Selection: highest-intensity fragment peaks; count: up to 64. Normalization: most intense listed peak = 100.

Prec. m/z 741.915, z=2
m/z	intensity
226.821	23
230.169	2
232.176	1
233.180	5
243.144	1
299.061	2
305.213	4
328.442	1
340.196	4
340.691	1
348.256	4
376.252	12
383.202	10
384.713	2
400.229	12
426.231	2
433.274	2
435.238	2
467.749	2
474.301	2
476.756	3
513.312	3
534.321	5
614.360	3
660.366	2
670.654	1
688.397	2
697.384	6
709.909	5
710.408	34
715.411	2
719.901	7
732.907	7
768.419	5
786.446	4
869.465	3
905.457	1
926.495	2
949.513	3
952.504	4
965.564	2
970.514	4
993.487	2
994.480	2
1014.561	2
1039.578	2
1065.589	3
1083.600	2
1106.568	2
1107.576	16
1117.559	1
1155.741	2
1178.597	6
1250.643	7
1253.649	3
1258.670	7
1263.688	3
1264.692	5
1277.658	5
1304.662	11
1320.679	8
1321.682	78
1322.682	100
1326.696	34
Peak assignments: [(305.213, "whole tag"), (348.256, "a1"), (376.252, "b1"), (383.202, "y4-17"), (400.229, "y4"), (433.274, "b2"), (513.312, "y5"), (534.321, "b3"), (614.360, "y6"), (697.384, "b4"), (715.411, "y7"), (732.907, "precursor-18(2+)"), (768.419, "b5"), (786.446, "y8"), (869.465, "b6"), (949.513, "y9"), (952.504, "b7-18"), (970.514, "b7"), (1065.589, "b8-18"), (1083.600, "b8"), (1107.576, "y11")]
Candidate peptides:
#1 (tmtpro)-AGTYATTLPAGR - 99%
Calculated monoisotopic mass: 1481.8163 Da
Bonds covered: 8 of 11
Residues whose order the peaks leave open: P9-R12

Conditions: Digestion protease: trypsin. Tandem mass spectra were obtained on Orbitrap Fusion Lumos.